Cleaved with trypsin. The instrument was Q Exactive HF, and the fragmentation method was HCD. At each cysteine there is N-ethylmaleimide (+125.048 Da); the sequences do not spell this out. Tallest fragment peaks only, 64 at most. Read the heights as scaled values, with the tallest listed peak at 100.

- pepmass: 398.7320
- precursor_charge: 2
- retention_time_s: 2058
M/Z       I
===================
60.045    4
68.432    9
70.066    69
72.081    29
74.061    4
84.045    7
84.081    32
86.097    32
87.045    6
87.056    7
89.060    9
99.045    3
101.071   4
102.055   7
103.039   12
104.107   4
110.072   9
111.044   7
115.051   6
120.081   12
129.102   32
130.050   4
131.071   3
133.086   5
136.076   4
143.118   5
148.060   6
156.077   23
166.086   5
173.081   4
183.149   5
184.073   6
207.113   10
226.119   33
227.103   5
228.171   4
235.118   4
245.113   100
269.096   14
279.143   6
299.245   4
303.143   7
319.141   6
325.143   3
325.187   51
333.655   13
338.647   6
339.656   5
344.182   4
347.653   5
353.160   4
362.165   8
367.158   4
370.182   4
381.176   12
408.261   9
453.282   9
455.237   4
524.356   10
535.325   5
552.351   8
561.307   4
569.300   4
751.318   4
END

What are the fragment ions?
y1 at 148.060 | y2 at 245.113 | y3 at 344.182 | b2 at 228.171 | b4 at 453.282 | b5 at 552.351 | y1-H2O at 130.050 | y2-H2O at 227.103 | b5-NH3 at 535.325 | a5 at 524.356 | int VPQ at 325.187 | imm(P) at 70.066 | imm(V) at 72.081 | imm(E-H2O) at 84.045 | imm(K-NH3) at 84.081 | imm(Q) at 101.071 | imm(E) at 102.055

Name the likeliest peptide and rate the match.
- KVPQVPE, probability 90%

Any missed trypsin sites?
Number missed: 1, directly after K1.